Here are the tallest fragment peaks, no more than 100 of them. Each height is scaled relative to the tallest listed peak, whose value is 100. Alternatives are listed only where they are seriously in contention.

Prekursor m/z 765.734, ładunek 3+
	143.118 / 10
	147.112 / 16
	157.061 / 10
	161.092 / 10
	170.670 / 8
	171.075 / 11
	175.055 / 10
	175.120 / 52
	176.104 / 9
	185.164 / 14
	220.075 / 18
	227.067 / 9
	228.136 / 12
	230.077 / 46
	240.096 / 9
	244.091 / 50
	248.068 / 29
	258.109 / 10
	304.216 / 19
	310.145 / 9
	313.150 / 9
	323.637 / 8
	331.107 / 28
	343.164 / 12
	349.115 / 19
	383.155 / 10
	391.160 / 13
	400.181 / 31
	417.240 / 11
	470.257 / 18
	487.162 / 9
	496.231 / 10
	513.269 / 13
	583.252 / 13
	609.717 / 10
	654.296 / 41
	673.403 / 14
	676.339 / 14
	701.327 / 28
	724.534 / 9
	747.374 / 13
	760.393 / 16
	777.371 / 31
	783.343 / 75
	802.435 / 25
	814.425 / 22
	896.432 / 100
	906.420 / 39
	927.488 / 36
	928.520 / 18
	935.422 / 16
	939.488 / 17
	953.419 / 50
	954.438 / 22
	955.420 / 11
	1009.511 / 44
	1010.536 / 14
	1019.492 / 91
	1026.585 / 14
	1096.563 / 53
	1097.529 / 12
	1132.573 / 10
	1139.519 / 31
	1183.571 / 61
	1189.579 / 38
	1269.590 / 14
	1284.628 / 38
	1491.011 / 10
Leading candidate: RQTWEILVSNEHETQAVVR
ID confidence: strong
PTMs: none; Chemical formula: C99H159N31O32; Calculated monoisotopic mass: 2294.1767 Da; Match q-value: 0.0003; Observed mass: 2294.180 Da; Order not shown by the fragments: R1-E5, S9-E11, T14-V18
Annotated peaks: 175.120 [y1]; 673.403 [y6]; 802.435 [y7]; 939.488 [y8]; 470.257 [y8^2+]; 701.327 [b5]; 814.425 [b6]; 927.488 [b7]; 1026.585 [b8]; 747.374 [b12^2+]; 676.339 [y12-NH3^2+]; 1096.563 [b9-NH3]
Probable co-eluting peptide: C[Carbamidomethyl]STSSLLEAC[Carbamidomethyl]TFR (2+), giving 248.068 [b2]; 349.115 [b3]; 783.343 [y6]; 896.432 [y7]; 1009.511 [y8]; 1183.571 [y10]; 1284.628 [y11]

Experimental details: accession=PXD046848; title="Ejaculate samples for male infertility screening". Origin (species): Homo sapiens. Recorded for this sample: material: spermatozoa; clinical group: healthy normozoospermic fertile. Peptides were produced with trypsin as the protease. MS instrument: Q Exactive HF.